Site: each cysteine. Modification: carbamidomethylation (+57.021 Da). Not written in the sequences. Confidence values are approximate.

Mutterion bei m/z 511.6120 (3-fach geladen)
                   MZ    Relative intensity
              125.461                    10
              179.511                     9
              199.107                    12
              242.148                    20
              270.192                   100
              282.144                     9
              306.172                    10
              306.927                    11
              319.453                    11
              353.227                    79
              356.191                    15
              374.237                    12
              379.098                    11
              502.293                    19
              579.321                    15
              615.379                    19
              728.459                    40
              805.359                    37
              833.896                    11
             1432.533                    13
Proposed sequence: RLT(+79.97)PEQILQNIK (very high)
Calculated monoisotopic mass: 1531.8123 Da; Protein match: Akirin-1 (akirin1, Q5BL57); Residues: 64-75; Protein's organism: Xenopus tropicalis; Observed mass: 1531.814 Da; Order not shown by the fragments: R1-L2, T3-Q6, N10-K12
Matched peaks:
internal QI: 242.148
b2: 270.192
b3-H3PO4: 353.227
internal LQN: 356.191
y3: 374.237
y4: 502.293
b5-H3PO4: 579.321
y5: 615.379
y6: 728.459
b6: 805.359

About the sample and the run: Species sampled: Xenopus tropicalis. The sample: material: whole embryo lysate, soluble fraction; genotype: mink1 crispant; treatment: Cas9 with mink1 sgRNA injection; time: stage 12. Tandem mass spectra were obtained on LTQ Orbitrap Elite.